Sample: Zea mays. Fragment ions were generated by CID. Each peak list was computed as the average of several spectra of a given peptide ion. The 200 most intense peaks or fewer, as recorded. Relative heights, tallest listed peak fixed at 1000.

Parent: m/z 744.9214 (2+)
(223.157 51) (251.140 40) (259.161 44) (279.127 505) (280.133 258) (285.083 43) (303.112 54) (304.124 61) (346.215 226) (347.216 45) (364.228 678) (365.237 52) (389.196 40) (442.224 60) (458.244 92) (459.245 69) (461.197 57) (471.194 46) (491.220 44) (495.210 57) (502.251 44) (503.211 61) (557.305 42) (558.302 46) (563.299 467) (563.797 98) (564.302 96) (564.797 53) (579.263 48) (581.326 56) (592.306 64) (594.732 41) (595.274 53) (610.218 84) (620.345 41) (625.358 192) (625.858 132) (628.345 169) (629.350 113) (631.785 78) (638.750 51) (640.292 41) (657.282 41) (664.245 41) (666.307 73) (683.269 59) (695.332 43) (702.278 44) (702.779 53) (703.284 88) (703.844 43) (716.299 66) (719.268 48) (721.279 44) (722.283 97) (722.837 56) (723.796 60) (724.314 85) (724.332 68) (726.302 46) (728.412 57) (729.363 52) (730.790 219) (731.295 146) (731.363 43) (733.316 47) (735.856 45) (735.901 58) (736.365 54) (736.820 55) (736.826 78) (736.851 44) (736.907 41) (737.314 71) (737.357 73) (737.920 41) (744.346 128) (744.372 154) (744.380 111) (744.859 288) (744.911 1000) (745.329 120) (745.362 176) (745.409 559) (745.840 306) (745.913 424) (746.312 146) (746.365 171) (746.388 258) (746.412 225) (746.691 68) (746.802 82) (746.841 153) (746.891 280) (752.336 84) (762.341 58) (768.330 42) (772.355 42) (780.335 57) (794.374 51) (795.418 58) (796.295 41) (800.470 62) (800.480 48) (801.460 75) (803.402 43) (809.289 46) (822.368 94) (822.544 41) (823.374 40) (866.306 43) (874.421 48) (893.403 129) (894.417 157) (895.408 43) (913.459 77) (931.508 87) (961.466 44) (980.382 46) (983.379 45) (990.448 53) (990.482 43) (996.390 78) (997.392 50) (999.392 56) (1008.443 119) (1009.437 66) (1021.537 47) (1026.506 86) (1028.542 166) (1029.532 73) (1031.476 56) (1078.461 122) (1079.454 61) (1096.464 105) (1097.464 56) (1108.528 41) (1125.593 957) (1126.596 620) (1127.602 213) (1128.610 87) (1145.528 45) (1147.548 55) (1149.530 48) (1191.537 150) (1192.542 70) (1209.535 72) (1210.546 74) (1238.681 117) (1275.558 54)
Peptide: HLIPPMPASISGIR
Chance of being right: 90%
Modified residues: none | Monoisotopic mass: 1487.8283 Da | Bonds covered: 4 of 13 | Residues whose order the peaks leave open: H1-L2, M6-R14
Identified fragments:
* 931.508 = y9
* 1028.542 = y10
* 1125.593 = y11
* 563.299 = y11^2+
* 1238.681 = y12
* 251.140 = b2
* 364.228 = b3
* 346.215 = b3-H2O
* 592.306 = b12-H2O^2+
* 223.157 = a2
* 735.901 = p-H2O^2+
* 744.911 = p^2+
* 347.216 = b3-H2O M+1
* 365.237 = b3 M+1
* 563.797 = y11^2+ M+1
* 564.302 = y11^2+ M+2
* 564.797 = y11^2+ M+3
* 745.409 = p^2+ M+1
* 745.913 = p^2+ M+2
* 1029.532 = y10 M+1
* 1126.596 = y11 M+1
* 1127.602 = y11 M+2
* 1128.610 = y11 M+3